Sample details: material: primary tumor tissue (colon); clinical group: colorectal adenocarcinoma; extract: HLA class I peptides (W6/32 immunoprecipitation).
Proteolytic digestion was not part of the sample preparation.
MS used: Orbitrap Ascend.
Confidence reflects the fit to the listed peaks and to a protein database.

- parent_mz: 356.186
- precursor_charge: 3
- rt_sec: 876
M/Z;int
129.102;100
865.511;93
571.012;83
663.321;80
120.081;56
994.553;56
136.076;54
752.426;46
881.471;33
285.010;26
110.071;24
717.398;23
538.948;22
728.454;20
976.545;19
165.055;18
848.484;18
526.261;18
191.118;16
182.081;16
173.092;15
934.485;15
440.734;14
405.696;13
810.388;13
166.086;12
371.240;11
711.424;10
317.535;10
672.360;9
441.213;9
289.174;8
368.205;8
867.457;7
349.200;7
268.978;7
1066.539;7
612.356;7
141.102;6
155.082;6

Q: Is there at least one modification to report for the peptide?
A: No modification to report.

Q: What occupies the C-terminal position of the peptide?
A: Tyrosine, written Y.

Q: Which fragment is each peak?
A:
182.081,y1+
526.261,y4+
663.321,y5+
810.388,y6+
405.696,y6++
441.213,y7++
349.200,b6++
120.081,b3-H2O++
867.457,b8-H2O+
1066.539,p+
110.071,immonium H
136.076,immonium Y

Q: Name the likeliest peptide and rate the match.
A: GKAFHRSTY
Est. probability: 99%

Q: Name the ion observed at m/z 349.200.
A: mz=349.200; ion=b6++; description=the first 6 residues (GKAFHR), charge 2+

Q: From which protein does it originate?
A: Zinc finger protein 550 (ZNF550, Q7Z398), residues 377 to 385.